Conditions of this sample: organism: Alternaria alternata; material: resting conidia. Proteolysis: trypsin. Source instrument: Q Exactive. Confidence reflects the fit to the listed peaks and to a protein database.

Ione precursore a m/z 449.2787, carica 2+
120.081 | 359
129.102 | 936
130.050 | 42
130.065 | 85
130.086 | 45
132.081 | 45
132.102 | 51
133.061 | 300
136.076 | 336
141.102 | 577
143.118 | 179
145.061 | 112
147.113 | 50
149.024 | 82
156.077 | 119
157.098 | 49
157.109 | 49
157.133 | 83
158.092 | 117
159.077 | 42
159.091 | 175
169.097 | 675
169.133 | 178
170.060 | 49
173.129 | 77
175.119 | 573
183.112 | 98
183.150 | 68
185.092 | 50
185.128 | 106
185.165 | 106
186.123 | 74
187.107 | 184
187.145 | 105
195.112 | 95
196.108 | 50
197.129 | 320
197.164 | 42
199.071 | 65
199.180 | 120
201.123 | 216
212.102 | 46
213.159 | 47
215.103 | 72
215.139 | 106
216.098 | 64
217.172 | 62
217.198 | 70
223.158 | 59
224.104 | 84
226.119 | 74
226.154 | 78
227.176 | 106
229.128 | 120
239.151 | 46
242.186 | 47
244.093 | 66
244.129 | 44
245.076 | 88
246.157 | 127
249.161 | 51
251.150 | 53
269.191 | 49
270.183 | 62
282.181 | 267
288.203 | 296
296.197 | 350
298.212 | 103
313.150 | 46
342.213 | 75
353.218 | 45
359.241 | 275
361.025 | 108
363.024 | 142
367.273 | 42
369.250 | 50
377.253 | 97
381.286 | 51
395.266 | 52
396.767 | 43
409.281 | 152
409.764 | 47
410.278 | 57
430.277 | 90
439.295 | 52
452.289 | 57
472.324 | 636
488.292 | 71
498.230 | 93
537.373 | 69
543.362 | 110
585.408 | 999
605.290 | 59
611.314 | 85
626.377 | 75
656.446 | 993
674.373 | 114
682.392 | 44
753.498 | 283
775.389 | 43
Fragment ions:
- b2, 145.061
- y1-H2O, 157.109
- y1-NH3, 158.092
- y1, 175.119
- b3-H2O, 224.104
- y2-NH3, 229.128
- y2, 246.157
- int PAL, 282.181
- int ALL, 298.212
- b4, 313.150
- y3-NH3, 342.213
- y3, 359.241
- y7^2+, 377.253
- int PALL, 395.266
- y4, 472.324
- y5, 585.408
- y6, 656.446
- y7, 753.498
Sequence: GSPALLLAR
Match confidence: firm
Modifications: none
Calculated mass: 896.5444 Da
Error: -1.7 ppm
Cleavages seen: 7 of 8
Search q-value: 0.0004
Cleavage: one end was not made by the enzyme